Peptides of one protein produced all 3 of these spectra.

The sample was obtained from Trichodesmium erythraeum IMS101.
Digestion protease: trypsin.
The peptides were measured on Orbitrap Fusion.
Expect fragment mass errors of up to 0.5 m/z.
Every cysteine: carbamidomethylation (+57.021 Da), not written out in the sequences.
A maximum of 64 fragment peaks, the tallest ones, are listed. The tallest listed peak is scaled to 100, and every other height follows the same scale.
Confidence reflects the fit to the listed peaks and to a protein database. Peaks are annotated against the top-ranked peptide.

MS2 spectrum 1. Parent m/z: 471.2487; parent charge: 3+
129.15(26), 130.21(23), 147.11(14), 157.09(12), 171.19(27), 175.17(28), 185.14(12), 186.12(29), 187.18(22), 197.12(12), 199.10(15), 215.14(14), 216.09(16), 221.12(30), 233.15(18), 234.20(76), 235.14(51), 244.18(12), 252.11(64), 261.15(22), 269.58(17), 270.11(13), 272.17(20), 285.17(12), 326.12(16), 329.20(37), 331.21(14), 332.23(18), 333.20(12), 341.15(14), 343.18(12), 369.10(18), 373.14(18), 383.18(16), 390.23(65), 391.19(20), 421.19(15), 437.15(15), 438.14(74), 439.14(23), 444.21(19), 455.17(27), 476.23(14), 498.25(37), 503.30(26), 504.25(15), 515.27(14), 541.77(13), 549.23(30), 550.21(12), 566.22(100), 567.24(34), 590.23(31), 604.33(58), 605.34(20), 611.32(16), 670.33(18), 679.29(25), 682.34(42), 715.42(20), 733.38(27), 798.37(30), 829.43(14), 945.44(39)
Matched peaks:
m/z 566.22: b4
m/z 234.20: y2
m/z 438.14: b3
m/z 390.23: y4
m/z 252.11: b2
m/z 604.33: y6
m/z 567.24: b4 isotope
m/z 590.23: b10^2+
m/z 549.23: b4-17
m/z 733.38: y7
m/z 455.17: b7^2+
m/z 503.30: y5
m/z 679.29: b5
m/z 439.14: b3 isotope
m/z 605.34: y6 isotope
m/z 391.19: y4 isotope
m/z 373.14: y4-17
m/z 216.09: y2-18
m/z 421.19: b3-17
m/z 829.43: y8-17
m/z 147.11: y1
m/z 333.20: y3
m/z 550.21: b4-17 isotope
Top hit: NHWQIETLGVSK
Conf.: 99%

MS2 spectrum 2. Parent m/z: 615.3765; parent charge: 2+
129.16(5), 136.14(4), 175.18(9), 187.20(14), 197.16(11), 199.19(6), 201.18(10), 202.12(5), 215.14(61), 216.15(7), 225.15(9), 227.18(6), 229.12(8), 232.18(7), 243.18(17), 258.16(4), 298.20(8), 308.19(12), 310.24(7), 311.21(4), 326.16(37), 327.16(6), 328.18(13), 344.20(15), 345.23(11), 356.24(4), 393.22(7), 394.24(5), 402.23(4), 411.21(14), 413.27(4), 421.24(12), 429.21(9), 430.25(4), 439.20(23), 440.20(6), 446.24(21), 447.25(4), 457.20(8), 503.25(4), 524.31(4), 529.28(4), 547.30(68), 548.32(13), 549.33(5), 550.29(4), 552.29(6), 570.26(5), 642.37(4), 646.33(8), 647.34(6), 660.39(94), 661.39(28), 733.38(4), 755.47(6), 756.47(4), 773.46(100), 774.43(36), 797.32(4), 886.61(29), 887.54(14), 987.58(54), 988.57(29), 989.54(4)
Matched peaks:
m/z 773.46: y7
m/z 660.39: y6
m/z 547.30: y5
m/z 215.14: a2
m/z 987.58: y9
m/z 326.16: b3-18
m/z 774.43: y7 isotope
m/z 988.57: y9 isotope
m/z 886.61: y8
m/z 661.39: y6 isotope
m/z 439.20: b4-18
m/z 446.24: y4
m/z 243.18: b2
m/z 344.20: b3
m/z 887.54: y8 isotope
m/z 328.18: y3-17
m/z 548.32: y5 isotope
m/z 345.23: y3
m/z 225.15: b2-18
m/z 175.18: y1
m/z 429.21: a4 or y4-17
m/z 457.20: b4
m/z 232.18: y2
m/z 552.29: b5-18
m/z 755.47: y7-18
m/z 570.26: b5
m/z 642.37: y6-18
m/z 447.25: y4 isotope
m/z 529.28: y5-18
Top hit: EITLLLTTIGR
Conf.: 99%

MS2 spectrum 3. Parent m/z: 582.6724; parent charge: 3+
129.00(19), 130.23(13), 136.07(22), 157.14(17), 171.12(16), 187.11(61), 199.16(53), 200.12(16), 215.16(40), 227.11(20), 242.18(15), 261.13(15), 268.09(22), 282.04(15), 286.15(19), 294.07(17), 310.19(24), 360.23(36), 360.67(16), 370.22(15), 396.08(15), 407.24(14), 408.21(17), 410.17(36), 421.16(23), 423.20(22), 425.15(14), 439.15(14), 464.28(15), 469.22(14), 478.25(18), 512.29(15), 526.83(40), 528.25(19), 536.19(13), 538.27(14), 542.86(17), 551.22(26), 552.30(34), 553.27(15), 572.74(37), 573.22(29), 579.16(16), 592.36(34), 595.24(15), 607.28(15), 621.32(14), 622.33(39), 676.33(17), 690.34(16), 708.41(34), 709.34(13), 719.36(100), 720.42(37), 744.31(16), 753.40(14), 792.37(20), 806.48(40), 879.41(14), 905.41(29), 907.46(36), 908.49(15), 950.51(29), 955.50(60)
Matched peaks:
m/z 719.36: y6
m/z 199.16: a2
m/z 806.48: y7
m/z 622.33: y5
m/z 720.42: y6 isotope
m/z 907.46: y8
m/z 360.23: y6^2+
m/z 708.41: b7-18
m/z 551.22: y4
m/z 310.19: y2
m/z 421.16: y3-17
m/z 136.07: imm Y
m/z 227.11: b2
m/z 528.25: b5
m/z 908.49: y8 isotope
m/z 709.34: b7-18 isotope
Top hit: ILTISPTITSPAIQYK
Conf.: 99%

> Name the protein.
Peptidase M61 (Tery_1038, Q117B4).

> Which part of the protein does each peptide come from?
ILTISPTITSPAIQYK (6-21), NHWQIETLGVSK (96-107), EITLLLTTIGR (352-362).

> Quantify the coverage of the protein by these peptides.
The peptides cover 39 of the 600 residues, i.e. 6%.